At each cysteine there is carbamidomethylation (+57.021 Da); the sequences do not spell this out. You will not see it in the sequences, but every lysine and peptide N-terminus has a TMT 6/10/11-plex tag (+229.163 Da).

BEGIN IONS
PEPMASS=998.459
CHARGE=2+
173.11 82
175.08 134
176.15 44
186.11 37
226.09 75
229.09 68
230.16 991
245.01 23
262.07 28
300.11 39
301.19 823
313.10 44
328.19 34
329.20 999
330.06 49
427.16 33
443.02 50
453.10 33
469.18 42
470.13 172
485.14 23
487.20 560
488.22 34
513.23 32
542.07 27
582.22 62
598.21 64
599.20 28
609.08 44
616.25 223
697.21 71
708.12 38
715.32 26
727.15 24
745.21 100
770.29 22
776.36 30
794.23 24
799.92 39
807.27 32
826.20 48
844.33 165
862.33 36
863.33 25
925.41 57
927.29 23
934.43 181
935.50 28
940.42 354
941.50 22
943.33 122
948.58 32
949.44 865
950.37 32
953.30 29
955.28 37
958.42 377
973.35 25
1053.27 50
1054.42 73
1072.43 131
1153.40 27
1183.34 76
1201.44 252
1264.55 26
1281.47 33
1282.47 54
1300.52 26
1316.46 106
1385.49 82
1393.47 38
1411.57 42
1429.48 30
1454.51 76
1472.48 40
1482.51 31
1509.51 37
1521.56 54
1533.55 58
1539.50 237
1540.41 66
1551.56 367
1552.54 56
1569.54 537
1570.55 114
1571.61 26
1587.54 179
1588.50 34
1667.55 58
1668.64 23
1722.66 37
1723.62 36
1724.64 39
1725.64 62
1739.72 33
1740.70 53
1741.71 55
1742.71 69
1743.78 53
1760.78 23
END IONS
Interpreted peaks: 175.08 = y1, 245.01 = y2-NH3, 262.07 = y2, 301.19 = a1, 329.20 = b1, 469.18 = y4-H2O, 470.13 = y4-NH3, 487.20 = y4, 488.22 = y4 isotope, 513.23 = b3, 582.22 = b4-H3PO4, 598.21 = y5-H2O, 616.25 = y5, 697.21 = b5-H3PO4, 745.21 = y6, 844.33 = y7, 925.41 = y8-H2O, 943.33 = y8, 949.44 = precursor-H3PO4^2+, 955.28 = b7-H3PO4, 1053.27 = b7, 1072.43 = y9, 1153.40 = b9-H3PO4, 1201.44 = y10, 1282.47 = b10-H3PO4, 1316.46 = y11, 1385.49 = y12-H3PO4, 1411.57 = b11-H3PO4, 1472.48 = y13-H3PO4, 1509.51 = b11, 1569.54 = y14-H3PO4, 1570.55 = y13, 1571.61 = y13 isotope, 1667.55 = y14, 1668.64 = y14 isotope
Best candidate: VPSS(+79.97)DEEVVEEPQSR
Confidence in the match: 98%
Next best: none close
Modifications: phosphorylation on S4
Calculated mass: 1994.9037 Da
Protein's organism: Homo sapiens
Observed mass: 1994.903 Da

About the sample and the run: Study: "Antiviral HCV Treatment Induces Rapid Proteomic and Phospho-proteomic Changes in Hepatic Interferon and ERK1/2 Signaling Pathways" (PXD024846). Material from Homo sapiens was analysed. Recorded for this sample: material: liver biopsy; clinical group: chronic hepatitis C virus infection; treatment: before and after direct-acting antiviral therapy mixed in TMT plex. Instrument = Orbitrap Fusion. Low-resolution MS/MS; allow 0.5 m/z on fragment masses.